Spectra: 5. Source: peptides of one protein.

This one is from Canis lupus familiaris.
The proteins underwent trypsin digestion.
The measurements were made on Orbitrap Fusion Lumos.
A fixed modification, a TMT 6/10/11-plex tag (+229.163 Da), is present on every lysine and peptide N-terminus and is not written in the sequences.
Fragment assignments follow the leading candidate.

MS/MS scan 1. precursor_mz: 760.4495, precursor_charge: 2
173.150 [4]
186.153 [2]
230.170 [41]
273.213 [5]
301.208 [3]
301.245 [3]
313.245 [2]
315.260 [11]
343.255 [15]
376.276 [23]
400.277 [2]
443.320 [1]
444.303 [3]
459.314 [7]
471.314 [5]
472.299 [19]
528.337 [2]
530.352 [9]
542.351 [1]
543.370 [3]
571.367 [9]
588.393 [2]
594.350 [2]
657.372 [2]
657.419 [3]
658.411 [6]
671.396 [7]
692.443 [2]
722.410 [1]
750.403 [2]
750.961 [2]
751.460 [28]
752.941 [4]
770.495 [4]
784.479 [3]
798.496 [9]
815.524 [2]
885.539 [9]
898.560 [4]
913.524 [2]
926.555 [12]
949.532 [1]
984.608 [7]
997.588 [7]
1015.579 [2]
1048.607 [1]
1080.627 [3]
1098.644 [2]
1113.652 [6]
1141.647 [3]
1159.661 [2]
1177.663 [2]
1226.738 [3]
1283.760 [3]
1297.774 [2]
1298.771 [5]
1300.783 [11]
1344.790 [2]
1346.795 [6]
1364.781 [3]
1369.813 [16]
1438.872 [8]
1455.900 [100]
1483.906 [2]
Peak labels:
y1+ +K: 376.28
y3+ +AM[Oxidation]: 594.35
y4+ +Q: 722.41
y6+ +NL: 949.53
y7+ +V: 1048.61
b1+ +L: 343.26
b2+ +E: 472.30
b3+ +V: 571.37
b5+ +NL: 798.50
b6+ +Q: 926.56
b7+ +A: 997.59
y2-CH4SO+: 459.31
y3-CH4SO+: 530.35
y4-CH4SO+: 658.41
y6-CH4SO+: 885.54
y7-CH4SO+: 984.61
y8-CH4SO+: 1113.65
b8-CH4SO+: 1080.63
a1+: 315.26
a2+: 444.30
a3+: 543.37
a5+: 770.50
a6+: 898.56
tag ion: 230.17
Suggested sequence: LEVNLQAM[Oxidation]K
Estimated probability: 99%

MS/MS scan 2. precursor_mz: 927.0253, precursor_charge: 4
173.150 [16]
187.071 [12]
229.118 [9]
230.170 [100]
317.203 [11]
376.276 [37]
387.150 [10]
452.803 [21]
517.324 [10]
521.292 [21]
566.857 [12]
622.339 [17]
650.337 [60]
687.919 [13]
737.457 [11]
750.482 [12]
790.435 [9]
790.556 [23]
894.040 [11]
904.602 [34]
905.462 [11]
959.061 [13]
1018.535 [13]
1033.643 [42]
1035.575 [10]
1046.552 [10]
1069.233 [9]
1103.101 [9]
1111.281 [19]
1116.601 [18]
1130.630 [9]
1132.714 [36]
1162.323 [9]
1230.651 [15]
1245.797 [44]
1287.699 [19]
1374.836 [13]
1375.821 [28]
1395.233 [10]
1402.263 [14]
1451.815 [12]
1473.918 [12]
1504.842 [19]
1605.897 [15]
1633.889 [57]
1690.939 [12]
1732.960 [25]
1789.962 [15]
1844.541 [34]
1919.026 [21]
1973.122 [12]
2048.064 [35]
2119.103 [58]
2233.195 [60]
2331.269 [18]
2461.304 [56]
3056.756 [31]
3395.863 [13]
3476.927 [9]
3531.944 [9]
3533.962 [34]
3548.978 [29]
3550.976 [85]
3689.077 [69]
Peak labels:
y1+ +K: 376.28
y3+ +GK: 790.56
y4+ +N: 904.60
y4++: 452.80
y5+ +E: 1033.64
y5++: 517.32
y6+ +V: 1132.71
y6++: 566.86
y7+ +L: 1245.80
y8+ +E: 1374.84
y8++: 687.92
y9+ +V: 1473.92
y9++: 737.46
y12++ +EAI: 894.04
y14+ +GE: 1973.12
y24+++: 1111.28
b1+ +S: 317.20
b3+ +GF: 521.29
b4+ +E: 650.34
b7+ +PAS: 905.46
b8+ +L: 1018.54
b10+ +KE: 1504.84
b11+ +E: 1633.89
b12+ +V: 1732.96
b13+ +G: 1789.96
b14+ +E: 1919.03
b15+ +E: 2048.06
b16+ +A: 2119.10
b17++ +I: 1116.60
b18+ +V: 2331.27
b19++ +E: 1230.65
a4+: 622.34
a11+: 1605.90
internal GE: 187.07
internal EV: 229.12
internal GEEA: 387.15
tag ion: 230.17
Suggested sequence: SGFEPASLKEEVGEEAIVELVENGKK
Estimated probability: 99%

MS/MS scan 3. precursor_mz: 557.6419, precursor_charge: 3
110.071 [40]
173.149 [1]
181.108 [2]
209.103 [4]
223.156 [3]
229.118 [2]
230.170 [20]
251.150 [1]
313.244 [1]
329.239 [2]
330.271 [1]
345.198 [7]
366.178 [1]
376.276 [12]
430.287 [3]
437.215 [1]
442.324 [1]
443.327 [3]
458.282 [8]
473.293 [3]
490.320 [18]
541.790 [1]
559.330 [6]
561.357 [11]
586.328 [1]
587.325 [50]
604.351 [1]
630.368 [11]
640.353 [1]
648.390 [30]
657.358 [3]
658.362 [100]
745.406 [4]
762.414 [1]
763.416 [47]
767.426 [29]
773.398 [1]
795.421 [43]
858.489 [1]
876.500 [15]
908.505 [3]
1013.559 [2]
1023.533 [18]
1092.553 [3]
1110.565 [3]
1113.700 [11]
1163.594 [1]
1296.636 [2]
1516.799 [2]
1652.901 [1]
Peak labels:
y1+ +K: 376.28
y2+ +N: 490.32
y3+ +A: 561.36
y4+ +S: 648.39
y5+ +D: 763.42
y6+ +I: 876.50
y7+ +H: 1013.56
b1+ +D: 345.20
b2+ +L: 458.28
b3+ +E: 587.33
b4+ +A: 658.36
b5+ +H: 795.42
b6+ +I: 908.51
b7+ +D: 1023.53
b8+ +S: 1110.57
y2-NH3+: 473.29
y5-H2O+: 745.41
y6-H2O+: 858.49
b4-H2O+: 640.35
b8-H2O+: 1092.55
b9-H2O+: 1163.59
a2+: 430.29
a3+: 559.33
a4+: 630.37
a5+: 767.43
internal AH-CO: 181.11
internal AH: 209.10
internal HI-CO: 223.16
internal ID: 229.12
internal HI: 251.15
internal HID: 366.18
internal AHID: 437.22
imm H: 110.07
tag ion: 230.17
Suggested sequence: DLEAHIDSANK
Estimated probability: 99%

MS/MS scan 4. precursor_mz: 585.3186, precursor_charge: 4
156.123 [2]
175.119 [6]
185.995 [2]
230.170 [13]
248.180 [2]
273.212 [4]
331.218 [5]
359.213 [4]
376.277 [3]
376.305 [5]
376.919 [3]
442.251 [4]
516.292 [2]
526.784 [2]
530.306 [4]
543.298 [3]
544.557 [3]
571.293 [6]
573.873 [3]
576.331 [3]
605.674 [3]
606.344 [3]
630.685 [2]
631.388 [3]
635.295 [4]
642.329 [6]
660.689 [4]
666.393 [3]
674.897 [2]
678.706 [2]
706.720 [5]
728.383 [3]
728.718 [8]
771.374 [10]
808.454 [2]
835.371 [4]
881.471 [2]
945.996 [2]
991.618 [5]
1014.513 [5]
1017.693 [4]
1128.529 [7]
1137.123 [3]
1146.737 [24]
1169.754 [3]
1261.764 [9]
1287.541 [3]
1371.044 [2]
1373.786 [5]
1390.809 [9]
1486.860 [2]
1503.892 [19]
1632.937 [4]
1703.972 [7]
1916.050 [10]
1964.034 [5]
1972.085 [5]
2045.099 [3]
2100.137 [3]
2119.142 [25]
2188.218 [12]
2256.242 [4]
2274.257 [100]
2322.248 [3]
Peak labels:
y1+ +R: 175.12
y4+ +KKQ: 1017.69
y5+ +E: 1146.74
y5++: 573.87
y6+ +D: 1261.76
y6++: 631.39
y7+ +E: 1390.81
y8+ +L: 1503.89
y9+ +E: 1632.94
y10+ +A: 1703.97
y12+++ +M[Oxidation]E: 660.69
b1+ +E: 359.21
b3+ +M[Oxidation]E: 635.30
b5+ +AE: 835.37
y7-NH3+: 1373.79
y8-NH3+: 1486.86
y9-NH3++: 808.45
y12-CH4SO+: 1916.05
b2-CH4SO+: 442.25
b3-CH4SO+: 571.29
b4-CH4SO+: 642.33
b5-CH4SO+: 771.37
b8-CH4SO+: 1128.53
b11-CH4SO+: 1972.09
b12-CH4SO+: 2100.14
a1+: 331.22
tag ion: 230.17
Suggested sequence: EM[Oxidation]EAELEDEKKQR
Estimated probability: 99%

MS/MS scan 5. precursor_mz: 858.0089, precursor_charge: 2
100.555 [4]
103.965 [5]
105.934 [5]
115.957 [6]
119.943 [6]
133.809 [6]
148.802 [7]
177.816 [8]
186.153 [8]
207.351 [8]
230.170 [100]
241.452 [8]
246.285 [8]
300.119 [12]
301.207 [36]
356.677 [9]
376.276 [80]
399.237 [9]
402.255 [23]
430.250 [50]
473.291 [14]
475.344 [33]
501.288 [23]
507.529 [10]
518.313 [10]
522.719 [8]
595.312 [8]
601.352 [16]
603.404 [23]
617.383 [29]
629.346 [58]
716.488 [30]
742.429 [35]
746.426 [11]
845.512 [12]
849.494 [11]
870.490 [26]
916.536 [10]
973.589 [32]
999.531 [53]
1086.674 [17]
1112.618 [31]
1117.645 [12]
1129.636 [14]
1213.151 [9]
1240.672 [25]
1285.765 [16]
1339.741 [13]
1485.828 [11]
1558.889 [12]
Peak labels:
y1+ +K: 376.28
y2+ +V: 475.34
y3+ +Q: 603.40
y4+ +L: 716.49
y6+ +QE: 973.59
y7+ +L: 1086.67
y9+ +AQ: 1285.77
b1+ +A: 301.21
b2+ +E: 430.25
b3+ +A: 501.29
b4+ +Q: 629.35
b5+ +L: 742.43
b6+ +Q: 870.49
b7+ +E: 999.53
b8+ +L: 1112.62
b9+ +Q: 1240.67
b10+ +V: 1339.74
a2+: 402.26
a3+: 473.29
a4+: 601.35
precursor-NH3++: 849.49
tag ion: 230.17
Suggested sequence: AEAQLQELQVK
Estimated probability: 99%

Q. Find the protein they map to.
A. Myosin-9 (MYH9, Q258K2).